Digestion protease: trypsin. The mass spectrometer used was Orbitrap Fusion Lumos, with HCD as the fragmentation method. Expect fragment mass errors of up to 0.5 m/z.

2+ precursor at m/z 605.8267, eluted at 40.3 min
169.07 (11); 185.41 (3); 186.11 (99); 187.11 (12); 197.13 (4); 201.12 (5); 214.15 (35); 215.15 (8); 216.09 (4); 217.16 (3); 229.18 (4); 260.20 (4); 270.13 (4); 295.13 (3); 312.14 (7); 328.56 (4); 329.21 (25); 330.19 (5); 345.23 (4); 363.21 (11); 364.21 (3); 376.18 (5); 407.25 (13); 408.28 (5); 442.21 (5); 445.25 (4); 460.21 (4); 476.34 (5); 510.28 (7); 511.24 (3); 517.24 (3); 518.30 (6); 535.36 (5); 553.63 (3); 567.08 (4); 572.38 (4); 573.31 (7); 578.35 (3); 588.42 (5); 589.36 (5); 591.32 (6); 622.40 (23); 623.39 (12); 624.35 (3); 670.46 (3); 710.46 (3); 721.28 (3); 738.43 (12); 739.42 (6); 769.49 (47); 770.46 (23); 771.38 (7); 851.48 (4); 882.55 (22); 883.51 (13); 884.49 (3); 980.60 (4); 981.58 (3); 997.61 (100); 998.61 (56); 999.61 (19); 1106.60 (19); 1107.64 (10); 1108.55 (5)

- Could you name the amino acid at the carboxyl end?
  Residue: lysine (K).

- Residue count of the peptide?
  10 residues long.

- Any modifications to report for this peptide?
  None to report.

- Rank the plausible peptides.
  NVDIFSQFIK, very high

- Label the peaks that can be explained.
  a2 (186.11), b2-NH3 (197.13), b2 (214.15), y2 (260.20), b3-NH3 (312.14), b3 (329.21), y3 (407.25), y3 isotope (408.28), b4 (442.21), y4-NH3 (518.30), y4 (535.36), b5-NH3 (572.38), b5 (589.36), y5 (622.40), y5 isotope (623.39), y6 (769.49), y6 isotope (770.46), y7 (882.55), y7 isotope (883.51), y8-NH3 (980.60), y8-NH3 isotope (981.58), y8 (997.61), y8 isotope (998.61)

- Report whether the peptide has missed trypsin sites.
  Missed sites: 0.